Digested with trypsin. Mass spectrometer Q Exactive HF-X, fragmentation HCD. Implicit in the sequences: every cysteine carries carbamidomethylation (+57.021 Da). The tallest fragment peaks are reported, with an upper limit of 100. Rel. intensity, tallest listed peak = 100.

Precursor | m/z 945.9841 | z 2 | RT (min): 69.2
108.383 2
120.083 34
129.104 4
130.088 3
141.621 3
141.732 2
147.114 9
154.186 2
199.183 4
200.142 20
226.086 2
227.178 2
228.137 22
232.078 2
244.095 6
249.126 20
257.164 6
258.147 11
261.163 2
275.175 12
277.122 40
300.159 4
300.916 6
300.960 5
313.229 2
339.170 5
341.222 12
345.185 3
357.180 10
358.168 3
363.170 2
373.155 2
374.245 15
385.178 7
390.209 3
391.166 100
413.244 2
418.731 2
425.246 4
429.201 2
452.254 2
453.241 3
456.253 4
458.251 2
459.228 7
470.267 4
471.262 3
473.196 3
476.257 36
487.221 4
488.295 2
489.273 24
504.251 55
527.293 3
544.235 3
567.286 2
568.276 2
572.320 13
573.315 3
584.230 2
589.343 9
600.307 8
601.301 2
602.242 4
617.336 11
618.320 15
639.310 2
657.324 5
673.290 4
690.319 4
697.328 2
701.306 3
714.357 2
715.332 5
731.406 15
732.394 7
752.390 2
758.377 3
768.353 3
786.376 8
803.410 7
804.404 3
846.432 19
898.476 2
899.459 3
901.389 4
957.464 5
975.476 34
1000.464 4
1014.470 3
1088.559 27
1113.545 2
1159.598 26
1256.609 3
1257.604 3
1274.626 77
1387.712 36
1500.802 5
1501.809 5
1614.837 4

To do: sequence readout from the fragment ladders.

The neutral mass of the precursor (m/z 945.9841, 2+) is 1889.954 Da.

y series (read from the C-terminus; start 19.018, water plus a proton):
y1 147.114: +128.096 = K
y2 275.175: +128.061 = Q
y3 374.245: +99.070 = V
y4 489.273: +115.028 = D
y5 618.320: +129.047 = E
y6 731.406: +113.086 = L/I
y7 846.432: +115.026 = D
y8 975.476: +129.044 = E
y9 1088.559: +113.083 = L/I
y10 1159.598: +71.039 = A
y11 1274.626: +115.028 = D
y12 1387.712: +113.086 = L/I
y13 1500.802: +113.090 = L/I
y14 1614.837: +114.035 = N
Subtracting the last y ion from MH+: 276.12 = a gap, perhaps E + F

b series, reading in from the N-terminus, initial value a proton (1.007):
b2 277.122: +276.115 = a gap, perhaps E + F
b3 391.166: +114.044 = N
b4 504.251: +113.085 = L/I
b5 617.336: +113.085 = L/I
b 803.410: +186.074 = a gap, perhaps W, or A + D, or E + G

From these steps alone: <gap 276.115>NLLDALEDLEDVQK. Mass does not tell L from I, so L stands for either.

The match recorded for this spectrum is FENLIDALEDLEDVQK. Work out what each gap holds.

276.115 = FE (calculated 276.111)
Whole peptide: calculated 1889.926 Da, measured 1889.954.

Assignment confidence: 0.99
Fragment matches: 147.114 y1; 275.175 y2; 374.245 y3; 489.273 y4; 618.320 y5; 731.406 y6; 846.432 y7; 975.476 y8; 1088.559 y9; 1159.598 y10; 1274.626 y11; 1387.712 y12; 1500.802 y13; 1614.837 y14; 277.122 b2; 391.166 b3; 504.251 b4; 617.336 b5; 803.410 b7; 129.104 y1-H2O; 130.088 y1-NH3; 257.164 y2-H2O; 258.147 y2-NH3; 471.262 y4-H2O; 957.464 y8-H2O; 1257.604 y11-NH3; 373.155 b3-H2O; 487.221 b4-NH3; 600.307 b5-NH3; 714.357 b6-H2O; 715.332 b6-NH3; 786.376 b7-NH3; 898.476 b8-H2O; 899.459 b8-NH3; 1256.609 b11-NH3; 249.126 a2; 363.170 a3; 476.257 a4; 589.343 a5; 199.183 internal-LI-CO; 200.142 internal-NL-CO; 226.086 internal-EN-H2O; 227.178 internal-LI; 228.137 internal-NL; 244.095 internal-EN; 300.159 internal-IDA; 339.170 internal-ENL-H2O; 341.222 internal-NLI; 357.180 internal-ENL; 358.168 internal-LED; 413.244 internal-LIDA; 429.201 internal-DALE; 456.253 internal-NLID; 470.267 internal-ENLI; 473.196 internal-DLED; 120.083 imm F; 1501.809 y13 isotope